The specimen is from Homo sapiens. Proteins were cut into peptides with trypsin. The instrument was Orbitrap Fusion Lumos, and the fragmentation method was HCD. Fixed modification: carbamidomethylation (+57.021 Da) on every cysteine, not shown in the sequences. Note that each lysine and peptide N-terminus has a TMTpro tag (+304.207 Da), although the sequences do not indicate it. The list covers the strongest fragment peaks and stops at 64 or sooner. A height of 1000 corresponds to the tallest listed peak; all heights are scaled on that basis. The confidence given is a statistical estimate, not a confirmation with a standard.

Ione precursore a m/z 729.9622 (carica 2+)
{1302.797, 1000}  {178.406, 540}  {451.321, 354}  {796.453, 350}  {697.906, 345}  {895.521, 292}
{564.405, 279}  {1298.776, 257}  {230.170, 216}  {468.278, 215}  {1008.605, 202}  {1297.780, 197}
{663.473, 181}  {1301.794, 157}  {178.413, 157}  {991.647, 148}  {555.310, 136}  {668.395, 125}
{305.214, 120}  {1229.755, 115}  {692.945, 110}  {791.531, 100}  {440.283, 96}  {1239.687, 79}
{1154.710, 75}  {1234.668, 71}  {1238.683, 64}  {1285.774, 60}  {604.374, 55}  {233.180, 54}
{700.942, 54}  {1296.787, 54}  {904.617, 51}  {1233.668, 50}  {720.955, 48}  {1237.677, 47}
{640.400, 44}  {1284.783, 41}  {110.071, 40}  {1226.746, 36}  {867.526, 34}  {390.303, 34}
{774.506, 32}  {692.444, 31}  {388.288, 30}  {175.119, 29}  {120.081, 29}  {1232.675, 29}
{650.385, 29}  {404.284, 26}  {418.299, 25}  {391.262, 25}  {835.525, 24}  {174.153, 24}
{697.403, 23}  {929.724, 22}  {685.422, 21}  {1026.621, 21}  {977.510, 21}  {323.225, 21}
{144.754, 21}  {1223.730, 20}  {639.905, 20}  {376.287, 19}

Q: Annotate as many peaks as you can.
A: tag ion (305.214) | a1 (440.283) | y1 (451.321) | b1 (468.278) | b2 (555.310) | y2 (564.405) | a3 (640.400) | b3-H2O (650.385) | y3 (663.473) | b3 (668.395) | parent-H2O 2+ (720.955) | y4-NH3 (774.506) | y4 (791.531) | b4 (796.453) | a5 (867.526) | b5 (895.521) | y5 (904.617) | y6 (991.647) | b6 (1008.605)

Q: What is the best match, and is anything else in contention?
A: YSLQVLK [almost certain]